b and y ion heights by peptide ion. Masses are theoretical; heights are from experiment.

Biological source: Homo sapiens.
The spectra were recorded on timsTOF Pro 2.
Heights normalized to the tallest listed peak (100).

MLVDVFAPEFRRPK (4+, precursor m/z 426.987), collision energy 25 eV
(465.269, 100.0%) <y7++> | (459.227, 60.0%) <b4> | (352.222, 59.5%) <y5++> |
(574.322, 46.8%) <y9++> | (623.856, 45.0%) <y10++> | (416.743, 42.7%) <y6++> |
(558.296, 42.7%) <b5> | (500.788, 33.6%) <y8++>

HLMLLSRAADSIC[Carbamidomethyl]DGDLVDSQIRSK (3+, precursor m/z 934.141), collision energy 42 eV
(846.915, 100.0%) <y15++> | (934.953, 84.8%) <b17++> | (1097.032, 72.6%) <y20++> |
(1217.648, 60.4%) <y11> | (734.874, 57.4%) <b13++> | (1045.600, 42.7%) <y9> |
(1108.593, 42.1%) <b10> | (833.448, 41.6%) <y7> | (1332.675, 40.1%) <y12> |
(1042.001, 39.1%) <b19++> | (695.391, 34.5%) <b6> | (718.421, 33.0%) <y6> |
(792.387, 30.0%) <b14++> | (1275.636, 21.8%) <y23++> | (932.516, 20.3%) <y8> |
(939.947, 5.1%) <y17++>

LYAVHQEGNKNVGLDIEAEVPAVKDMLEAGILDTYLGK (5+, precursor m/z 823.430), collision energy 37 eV
(967.519, 100.0%) <y18++> | (1041.019, 92.4%) <b19++> | (696.356, 87.6%) <y6> |
(809.440, 74.8%) <y7> | (819.915, 74.8%) <b15++> | (976.497, 53.3%) <b18++> |
(1090.553, 42.9%) <b20++> | (480.282, 40.2%) <y4> | (646.858, 37.1%) <y12++> |
(940.979, 34.8%) <b17++> | (876.457, 34.1%) <b16++> | (1139.079, 33.8%) <b21++> |
(677.349, 33.6%) <b12++> | (979.546, 31.6%) <y9> | (833.940, 28.5%) <y15++> |
(1081.574, 28.3%) <y20++> | (1352.212, 28.0%) <y25++> | (1467.755, 27.0%) <b27++> |
(1174.598, 26.5%) <b22++> | (1179.626, 25.8%) <y11> | (898.442, 24.5%) <b8> |
(1050.583, 23.7%) <y10> | (581.329, 23.5%) <y5> | (461.766, 21.5%) <y8++> |
(1181.614, 21.2%) <y22++> | (447.260, 20.7%) <b4> | (712.379, 20.7%) <b6> |
(348.192, 19.9%) <b3> | (762.402, 19.9%) <b14++> | (883.474, 17.9%) <y16++> |
(1012.485, 17.7%) <b9> | (277.155, 17.4%) <b2> | (1017.053, 16.9%) <y19++> |
(1423.750, 15.7%) <y13> | (1117.093, 15.1%) <y21++> | (1224.132, 14.9%) <b23++> |
(705.860, 14.1%) <b13++> | (317.218, 13.6%) <y3> | (922.524, 13.6%) <y8> |
(1596.306, 11.1%) <b30++> | (506.746, 9.3%) <b9++> | (1292.710, 9.1%) <y12> |
(1353.691, 9.1%) <b12> | (841.420, 7.6%) <b7> | (1140.580, 7.3%) <b10> |
(627.815, 5.6%) <b11++> | (584.319, 2.3%) <b5>

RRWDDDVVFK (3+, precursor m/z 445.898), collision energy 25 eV
(422.688, 100.0%) <b6++> | (521.757, 44.0%) <b8++> | (472.223, 37.9%) <b7++> |
(595.291, 23.1%) <b9++> | (499.289, 14.0%) <b3> | (365.175, 13.5%) <b5++> |
(307.662, 12.8%) <b4++> | (607.345, 10.5%) <y5> | (492.318, 9.5%) <y4> |
(393.250, 8.4%) <y3> | (729.343, 8.3%) <b5> | (1042.506, 6.9%) <b8> |
(943.438, 5.7%) <b7> | (614.316, 5.1%) <b4> | (844.370, 4.2%) <b6> |
(294.181, 2.7%) <y2>

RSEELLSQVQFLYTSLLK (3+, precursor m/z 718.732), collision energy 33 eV
(943.484, 100.0%) <b8> | (728.394, 70.5%) <b6> | (472.246, 68.3%) <b8++> |
(984.576, 61.7%) <y8> | (521.780, 61.0%) <b9++> | (364.701, 57.6%) <b6++> |
(1112.635, 50.7%) <y9> | (837.508, 48.5%) <y7> | (408.217, 46.6%) <b7++> |
(615.310, 46.3%) <b5> | (724.424, 44.6%) <y6> | (815.426, 36.8%) <b7> |
(606.355, 34.2%) <y10++> | (659.344, 33.7%) <b11++> | (492.792, 29.8%) <y8++> |
(713.901, 29.3%) <y12++> | (556.821, 28.5%) <y9++> | (561.361, 25.9%) <y5> |
(460.313, 24.6%) <y4> | (419.258, 22.7%) <y7++> | (797.417, 22.4%) <b13++> |
(585.809, 22.2%) <b10++> | (502.226, 21.2%) <b4> | (362.716, 20.5%) <y6++> |
(1042.553, 20.5%) <b9> | (715.886, 18.5%) <b12++> | (1211.703, 17.3%) <y10> |
(373.183, 16.8%) <b3> | (1170.611, 15.9%) <b10> | (1426.794, 14.4%) <y12> |
(1317.680, 13.2%) <b11>

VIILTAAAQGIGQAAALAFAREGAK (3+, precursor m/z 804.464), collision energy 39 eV
(900.989, 100.0%) <y19++> | (326.244, 86.5%) <b3> | (829.952, 78.3%) <y17++> |
(987.032, 69.5%) <y21++> | (1043.574, 69.5%) <y22++> | (765.923, 67.2%) <y16++> |
(936.508, 65.8%) <y20++> | (865.471, 49.0%) <y18++> | (1100.116, 45.9%) <y23++> |
(439.328, 33.9%) <b4> | (849.458, 31.9%) <y8> | (611.413, 28.0%) <b6> |
(778.421, 22.3%) <y7> | (540.376, 20.6%) <b5> | (737.412, 20.1%) <y15++> |
(588.330, 19.8%) <y12++> | (682.450, 19.4%) <b7> | (652.359, 18.5%) <y13++> |
(680.870, 16.5%) <y14++> | (560.315, 15.5%) <y5> | (753.487, 15.0%) <b8> |
(425.233, 14.7%) <y8++> | (552.812, 14.4%) <y11++> | (213.160, 14.1%) <b2> |
(1104.616, 13.7%) <y11> | (1033.579, 12.8%) <y10> | (275.171, 12.4%) <y3> |
(1156.658, 12.0%) <y24++> | (1530.839, 11.8%) <y16> | (881.545, 11.0%) <b9> |
(1303.712, 9.8%) <y13> | (962.542, 9.3%) <y9> | (1108.672, 8.5%) <b12> |
(1658.897, 7.7%) <y17> | (631.352, 7.4%) <y6> | (404.214, 7.1%) <y4> |
(1360.733, 4.0%) <y14> | (1175.653, 2.6%) <y12> | (938.567, 2.5%) <b10>

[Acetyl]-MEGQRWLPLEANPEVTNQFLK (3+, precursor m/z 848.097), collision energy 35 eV
(538.293, 100.0%) <y9++> | (1075.578, 54.3%) <y9> | (943.445, 47.3%) <b7> |
(849.483, 31.1%) <y7> | (641.816, 27.1%) <b10++> | (847.404, 26.7%) <b14++> |
(520.753, 26.5%) <b8++> | (750.414, 25.7%) <y6> | (415.684, 25.4%) <b6++> |
(677.335, 25.2%) <b11++> | (1068.513, 25.2%) <b18++> | (695.354, 22.4%) <y12++> |
(1282.625, 22.2%) <b10> | (489.766, 22.0%) <y8++> | (947.462, 21.8%) <b16++> |
(407.265, 21.2%) <y3> | (896.938, 20.6%) <b15++> | (1153.582, 20.4%) <b9> |
(595.314, 18.6%) <y10++> | (830.361, 18.2%) <b6> | (644.282, 17.0%) <b5> |
(734.356, 16.8%) <b12++> | (577.295, 16.6%) <b9++> | (950.004, 16.4%) <y16++> |
(472.226, 15.6%) <b7++> | (1185.116, 15.4%) <y20++> | (630.833, 14.4%) <y11++> |
(535.324, 13.4%) <y4> | (978.525, 12.4%) <y8> | (1142.047, 12.2%) <b19++> |
(1353.662, 12.0%) <b11> | (800.422, 11.6%) <y14++> | (1189.621, 11.6%) <y10> |
(1028.055, 9.0%) <y17++> | (1004.483, 8.8%) <b17++> | (1599.838, 8.0%) <y14> |
(649.367, 4.4%) <y5> | (1389.701, 3.6%) <y12> | (1467.705, 2.6%) <b12> |
(1260.658, 1.8%) <y11>

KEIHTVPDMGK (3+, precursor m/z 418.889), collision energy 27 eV
(547.254, 100.0%) <y5> | (305.171, 73.3%) <b5++> | (442.718, 69.7%) <y8++> |
(204.134, 67.0%) <y2> | (609.336, 49.3%) <b5> | (450.202, 46.1%) <y4> |
(371.229, 43.9%) <b3> | (508.288, 39.8%) <b4> | (335.175, 35.7%) <y3> |
(708.404, 29.9%) <b6> | (646.323, 24.9%) <y6> | (920.484, 15.8%) <b8>

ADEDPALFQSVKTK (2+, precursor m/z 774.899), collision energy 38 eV
(562.356, 100.0%) <y5> | (1118.657, 81.5%) <y10> | (1021.604, 77.7%) <y9> |
(987.442, 66.3%) <b9> | (376.255, 62.5%) <y3> | (431.141, 57.1%) <b4> |
(837.483, 56.0%) <y7> | (690.414, 50.0%) <y6> | (528.194, 47.3%) <b5> |
(712.315, 47.3%) <b7> | (859.383, 47.3%) <b8> | (1362.726, 42.4%) <y12> |
(475.324, 37.0%) <y4> | (599.231, 35.3%) <b6> | (950.567, 33.7%) <y8> |
(248.160, 27.2%) <y2> | (1233.684, 14.7%) <y11>